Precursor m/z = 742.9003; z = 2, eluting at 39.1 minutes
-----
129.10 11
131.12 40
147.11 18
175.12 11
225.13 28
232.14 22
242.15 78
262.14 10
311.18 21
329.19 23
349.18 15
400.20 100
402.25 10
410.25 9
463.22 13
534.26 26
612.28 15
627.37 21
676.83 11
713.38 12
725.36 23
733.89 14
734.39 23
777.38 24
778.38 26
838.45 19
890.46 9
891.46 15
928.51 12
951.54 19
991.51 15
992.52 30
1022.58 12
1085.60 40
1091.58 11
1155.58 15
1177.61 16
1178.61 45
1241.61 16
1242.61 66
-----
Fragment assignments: 147.11 = y1 +K, 262.14 = y2 +D, 349.18 = y3 +S, 463.22 = y4 +N, 534.26 = y5 +A, 1085.60 = y10, 400.20 = b4, 612.28 = b6 +PD, 725.36 = b7 +I, 838.45 = b8 +L, 951.54 = b9 +I, 1022.58 = b10 +A, 129.10 = y1-H2O, 733.89 = precursor-H2O++, 734.39 = precursor-NH3++
Proposed sequence: RAGDPDILIANSDK
Probability: 0.99
Next best: none found
Mods: none
Elemental formula: C62H105N19O23
Mass error: +15.5 ppm
Share of listed intensity explained: 38%
Cleavages seen: 9 of 13
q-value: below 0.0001
Precursor neutral mass: 1483.786 Da
Probably mixed in: IQSYTINNM(ox)GIGR (2+), giving 175.12 = y1, 232.14 = y2, 242.15 = b2, 329.19 = b3, 402.25 = y4, 777.38 = y7, 890.46 = y8, 991.51 = y9, 1241.61 = y11

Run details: Conditions of this sample: material: bacterial cells; medium: meat simulation medium; time: exponential growth phase. Protease for the digest: trypsin. Which instrument and fragmentation? Q Exactive HF-X and HCD.